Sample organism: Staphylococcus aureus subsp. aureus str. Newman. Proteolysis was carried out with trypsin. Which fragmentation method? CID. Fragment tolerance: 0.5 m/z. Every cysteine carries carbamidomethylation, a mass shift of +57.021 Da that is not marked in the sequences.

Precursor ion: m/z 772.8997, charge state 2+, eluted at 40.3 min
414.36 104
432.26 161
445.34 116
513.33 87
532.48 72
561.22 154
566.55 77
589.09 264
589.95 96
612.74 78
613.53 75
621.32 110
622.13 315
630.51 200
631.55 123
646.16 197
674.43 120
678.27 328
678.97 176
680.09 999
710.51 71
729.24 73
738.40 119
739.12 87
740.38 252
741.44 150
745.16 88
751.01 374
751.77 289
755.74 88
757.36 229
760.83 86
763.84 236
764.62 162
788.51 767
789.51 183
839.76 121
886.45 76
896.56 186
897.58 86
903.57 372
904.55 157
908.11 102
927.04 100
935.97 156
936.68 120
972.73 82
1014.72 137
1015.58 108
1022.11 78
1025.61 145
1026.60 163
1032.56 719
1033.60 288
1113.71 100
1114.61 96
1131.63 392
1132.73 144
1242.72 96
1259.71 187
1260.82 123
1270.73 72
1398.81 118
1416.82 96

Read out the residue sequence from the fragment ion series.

Precursor m/z = 772.8997, charge = 2+, neutral mass = 1543.785 Da.

Reading from the C-terminal end, the y series starts at water plus a proton (19.018):
y ion 432.26: +413.24 = a gap (residues unknown)
y ion 561.22: +128.96 = E
y ion 674.43: +113.21 = L/I
y ion 788.51: +114.08 = N
y ion 903.57: +115.06 = D
y ion 1032.56: +128.99 = E
y ion 1131.63: +99.07 = V
y ion 1259.71: +128.08 = K/Q
How far from the last y ion to MH+? 285.08 = a gap that could be E + R, or V + W

The b ladder begins at 1.007 (a proton) and is read from the N-terminus:
b ion 414.36: +413.35 = a gap (residues unknown)
b ion 513.33: +98.97 = V
b ion 757.36: +244.03 = a gap that could be D + E, or F + P, or L/I + M, or M(+15.99) + P
b ion 1398.81: +641.45 = a gap (residues unknown)
Step from the final b ion to the whole peptide (MH+ - H2O): 127.97 = K/Q

Joining the ladders at b 1398.81 and y 432.26: 285.27 = a gap that could be E + R, or V + W

From these steps alone: [285.08](K/Q)VEDNLE[285.27](K/Q). Mass does not tell L from I, so L stands for either.

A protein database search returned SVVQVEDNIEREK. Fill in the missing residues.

Gap 285.08 -> SVV (285.169)
Gap 285.27 -> RE (285.144)
The peptide's calculated mass is 1543.784 Da.

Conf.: firm
Identified fragments: y11++ at 680.09, y6+ at 788.51, y8+ at 1032.56, y9+ at 1131.63, y7+ at 903.57, y8+ M+1 at 1033.60, b7-NH3+ at 740.38, prec-H2O++ at 763.84, b7+ at 757.36, y10++ at 630.51, y10+ at 1259.71, y6+ M+1 at 789.51, y3+ at 432.26, y7+ M+1 at 904.55, y4+ at 561.22, b7-NH3+ M+1 at 741.44, y9+ M+1 at 1132.73, y10+ M+1 at 1260.82, y5+ at 674.43, b12+ at 1398.81, b4+ at 414.36, b10+ or y9-H2O+ at 1113.71, b5+ at 513.33, y9++ at 566.55, y7-NH3+ at 886.45